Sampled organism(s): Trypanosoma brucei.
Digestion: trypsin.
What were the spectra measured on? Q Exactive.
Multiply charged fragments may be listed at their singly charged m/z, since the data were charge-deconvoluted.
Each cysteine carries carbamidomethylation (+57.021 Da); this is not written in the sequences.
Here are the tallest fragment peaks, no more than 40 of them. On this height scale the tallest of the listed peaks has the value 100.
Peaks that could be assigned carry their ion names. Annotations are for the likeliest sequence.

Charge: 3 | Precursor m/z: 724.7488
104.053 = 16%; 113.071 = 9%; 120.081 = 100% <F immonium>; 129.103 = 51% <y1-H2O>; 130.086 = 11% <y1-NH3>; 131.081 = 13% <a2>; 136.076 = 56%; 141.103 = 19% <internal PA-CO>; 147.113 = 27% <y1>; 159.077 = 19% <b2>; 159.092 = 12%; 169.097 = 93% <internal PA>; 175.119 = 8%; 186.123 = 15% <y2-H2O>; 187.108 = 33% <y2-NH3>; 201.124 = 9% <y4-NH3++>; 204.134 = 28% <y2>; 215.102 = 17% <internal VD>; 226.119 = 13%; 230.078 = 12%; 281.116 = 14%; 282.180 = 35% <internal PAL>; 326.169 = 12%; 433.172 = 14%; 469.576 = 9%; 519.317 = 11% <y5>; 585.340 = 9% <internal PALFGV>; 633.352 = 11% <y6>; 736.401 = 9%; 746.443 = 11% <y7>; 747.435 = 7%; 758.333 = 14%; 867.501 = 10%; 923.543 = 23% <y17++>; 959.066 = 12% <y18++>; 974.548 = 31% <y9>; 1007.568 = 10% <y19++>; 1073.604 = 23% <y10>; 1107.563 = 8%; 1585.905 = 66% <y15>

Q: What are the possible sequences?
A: GTPALFGVIDKVDILNTTLGK
P(correct): 0.99
Other candidates: -

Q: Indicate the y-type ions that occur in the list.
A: y1, y2, y5, y6, y7, y9, y10, y15, y17, y18 and y19.

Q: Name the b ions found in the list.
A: b2.

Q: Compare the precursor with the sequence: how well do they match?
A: Expected m/z 724.7473; deviation +2.0 ppm.

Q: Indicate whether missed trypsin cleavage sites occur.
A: Missed cleavage count: 1; located after K11.